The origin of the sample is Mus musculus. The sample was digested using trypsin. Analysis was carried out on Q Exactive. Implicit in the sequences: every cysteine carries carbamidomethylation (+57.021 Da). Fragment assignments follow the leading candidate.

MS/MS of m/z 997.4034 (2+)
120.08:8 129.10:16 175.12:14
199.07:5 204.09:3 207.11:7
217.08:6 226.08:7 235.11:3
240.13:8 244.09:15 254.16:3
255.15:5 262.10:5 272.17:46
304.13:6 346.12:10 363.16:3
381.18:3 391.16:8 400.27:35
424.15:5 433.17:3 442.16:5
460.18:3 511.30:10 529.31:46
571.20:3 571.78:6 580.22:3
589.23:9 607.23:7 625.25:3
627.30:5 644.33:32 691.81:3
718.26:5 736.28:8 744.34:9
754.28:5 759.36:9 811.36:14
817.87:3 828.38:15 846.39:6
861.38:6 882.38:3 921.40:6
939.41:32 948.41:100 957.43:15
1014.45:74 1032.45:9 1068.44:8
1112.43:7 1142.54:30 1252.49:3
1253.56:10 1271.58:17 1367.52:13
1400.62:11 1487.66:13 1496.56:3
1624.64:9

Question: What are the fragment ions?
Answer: y1 +R = 175.12, y2 +P = 272.17, y3 +K = 400.27, y4 +E = 529.31, y5 +D = 644.33, y6 +D = 759.36, y9 +GES(+79.97) = 1112.43, b3 +SSS = 262.10, b6 +FSE = 625.25, b7 +E = 754.28, b8 +K = 882.38, b9 +G = 939.41, b10 +E = 1068.44, y2-H2O = 254.16, y2-NH3 = 255.15, y4-H2O = 511.30, y5-NH3 = 627.30, y7-H3PO4 = 828.38, y8-H3PO4 = 957.43, y9-H3PO4 = 1014.45, y10-H3PO4 = 1142.54, y10-H3PO4^2+ = 571.78, y11-H3PO4 = 1271.58, y12-H3PO4 = 1400.62, y13-H3PO4 = 1487.66, y13-H3PO4^2+ = 744.34, y14-H3PO4^2+ = 817.87, y15-H3PO4^2+ = 861.38, b3-H2O = 244.09, b4-H2O = 391.16, b6-H2O = 607.23, b7-H2O = 736.28, b9-H2O = 921.40, b12-H3PO4 = 1252.49, b13-H3PO4 = 1367.52, b14-H3PO4 = 1496.56, parent-H3PO4^2+ = 948.41, int. SE-H2O = 199.07, int. SF-CO = 207.11, int. SE = 217.08, int. SF = 235.11, int. SEE = 346.12, imm F = 120.08

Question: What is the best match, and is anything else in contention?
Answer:
1. SSSFSEEKGES(+79.97)DDEKPR, probability 0.99

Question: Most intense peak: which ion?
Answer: m/z 948.41 is assigned as parent-H3PO4^2+, that is, the whole peptide after loss of phosphoric acid.

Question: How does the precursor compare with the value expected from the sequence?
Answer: With a calculated m/z of 997.4048, the error comes to -1.4 ppm.